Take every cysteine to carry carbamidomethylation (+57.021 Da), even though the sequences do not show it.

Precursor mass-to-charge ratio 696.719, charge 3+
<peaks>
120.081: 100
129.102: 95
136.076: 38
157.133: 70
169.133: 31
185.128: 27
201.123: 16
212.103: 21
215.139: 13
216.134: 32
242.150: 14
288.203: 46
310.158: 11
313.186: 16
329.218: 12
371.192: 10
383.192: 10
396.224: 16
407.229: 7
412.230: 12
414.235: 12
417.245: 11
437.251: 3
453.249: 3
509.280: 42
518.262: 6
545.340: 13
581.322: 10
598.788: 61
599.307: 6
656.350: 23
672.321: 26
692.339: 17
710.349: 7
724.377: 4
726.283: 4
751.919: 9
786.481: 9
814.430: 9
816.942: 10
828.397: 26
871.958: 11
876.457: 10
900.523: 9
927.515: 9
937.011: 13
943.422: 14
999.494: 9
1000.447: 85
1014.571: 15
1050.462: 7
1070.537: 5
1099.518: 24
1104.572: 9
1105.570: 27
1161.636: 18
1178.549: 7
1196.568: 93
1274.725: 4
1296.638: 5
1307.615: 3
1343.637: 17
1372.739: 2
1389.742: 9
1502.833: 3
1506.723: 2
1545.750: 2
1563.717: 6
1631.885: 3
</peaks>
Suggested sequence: SKLQEIDIFNNQLKELR, 99%
Monoisotopic mass: 2087.1375 Da | Explained intensity: 27% | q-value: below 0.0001 | Species: Homo sapiens | Observed mass: 2087.135 Da
Peaks accounted for: y2 = 288.203, y3 = 417.245, y4 = 545.340, y6 = 786.481, y7 = 900.523, y8 = 1014.571, y9 = 1161.636, y9^2 = 581.322, y10 = 1274.725, y11 = 1389.742, y12 = 1502.833, y12^2 = 751.919, y13 = 1631.885, y15^2 = 937.011, b2 = 216.134, b3 = 329.218, b7 = 814.430, b8 = 927.515, y14-NH3^2 = 871.958, int(LQE) = 371.192, immonium F = 120.081

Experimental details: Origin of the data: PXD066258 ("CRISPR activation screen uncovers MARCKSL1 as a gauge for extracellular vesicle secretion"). Organism: Homo sapiens. The protein sample was treated with trypsin for digestion. Fragmentation used: HCD.